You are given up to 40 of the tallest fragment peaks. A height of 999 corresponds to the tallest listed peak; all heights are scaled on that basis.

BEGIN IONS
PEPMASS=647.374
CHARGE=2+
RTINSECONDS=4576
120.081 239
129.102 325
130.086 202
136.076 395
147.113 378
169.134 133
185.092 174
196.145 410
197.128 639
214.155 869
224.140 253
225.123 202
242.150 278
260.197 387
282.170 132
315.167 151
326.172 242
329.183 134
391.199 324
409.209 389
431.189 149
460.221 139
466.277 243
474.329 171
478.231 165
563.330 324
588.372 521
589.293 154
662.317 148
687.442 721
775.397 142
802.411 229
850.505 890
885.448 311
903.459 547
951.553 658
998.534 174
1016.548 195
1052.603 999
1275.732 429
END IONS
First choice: QLTTYVNTIIK (99%)
Explained intensity: 66%
Observed mass: 1292.733 Da
Residues the ladder does not order: Q1-L2, T8-I9
Identified fragments:
129.102 y1-H2O
130.086 y1-NH3
136.076 immonium Y
147.113 y1
214.155 a2
224.140 b2-H2O
225.123 b2-NH3
242.150 b2
260.197 y2
315.167 VNT internal
326.172 b3-NH3
329.183 NTI internal
474.329 y4
478.231 TYVN internal
588.372 y5
687.442 y6
802.411 b7-H2O
850.505 y7
903.459 b8-H2O
951.553 y8
1016.548 b9-H2O
1052.603 y9

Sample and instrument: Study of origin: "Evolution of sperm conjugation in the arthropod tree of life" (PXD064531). Sample details: organism: Cuerna striata; material: spermatostyles (pooled from several males); extract: SDS-PAGE gel slice, in-gel tryptic digest; fraction: gel slice 4. Cleaved with trypsin. The mass spectrometer used for acquisition was Orbitrap Fusion Lumos.